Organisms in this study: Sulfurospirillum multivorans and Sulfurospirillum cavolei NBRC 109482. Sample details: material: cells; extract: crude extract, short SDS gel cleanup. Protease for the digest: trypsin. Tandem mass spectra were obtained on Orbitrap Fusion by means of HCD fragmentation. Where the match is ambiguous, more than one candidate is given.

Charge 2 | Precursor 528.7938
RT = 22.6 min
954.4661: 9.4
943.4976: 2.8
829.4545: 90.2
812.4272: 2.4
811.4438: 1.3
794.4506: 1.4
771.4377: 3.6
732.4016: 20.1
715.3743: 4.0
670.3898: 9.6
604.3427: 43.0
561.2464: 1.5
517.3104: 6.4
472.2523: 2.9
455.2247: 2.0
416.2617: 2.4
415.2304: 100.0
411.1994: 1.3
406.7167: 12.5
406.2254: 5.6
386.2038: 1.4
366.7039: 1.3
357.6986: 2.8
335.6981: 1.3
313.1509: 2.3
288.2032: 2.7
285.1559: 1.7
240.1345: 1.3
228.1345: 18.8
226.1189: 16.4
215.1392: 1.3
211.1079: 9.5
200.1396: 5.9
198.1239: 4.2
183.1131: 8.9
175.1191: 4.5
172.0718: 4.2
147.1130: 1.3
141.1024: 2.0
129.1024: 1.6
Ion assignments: y1 +R = 175.12, y2 +L = 288.20, y3 +Q = 416.26, y4 +T = 517.31, y5 +S = 604.34, y6 +Q = 732.40, y6^2 = 366.70, y7 +P = 829.45, y7^2 = 415.23, y8 +N = 943.50, y8^2 = 472.25, b2 +IN = 228.13, y6-NH3 = 715.37, y6-H2O^2 = 357.70, y7-H2O = 811.44, y7-NH3 = 812.43, y7-H2O^2 = 406.23, y7-NH3^2 = 406.72, b2-NH3 = 211.11, a2 = 200.14, internal PQ-CO = 198.12, internal PQ = 226.12, internal PQS = 313.15
Proposed peptides: {"INPQSTQLR": "99%"}
Modified residues: none
Precursor mass error: +0.7 ppm
Matched intensity: 87%
Source protein: NAD(P)H nitroreductase (SMUL_1364, A0AA86DZB4)
Position in protein: 190-198
Organism: Sulfurospirillum multivorans
Measured neutral mass: 1055.573 Da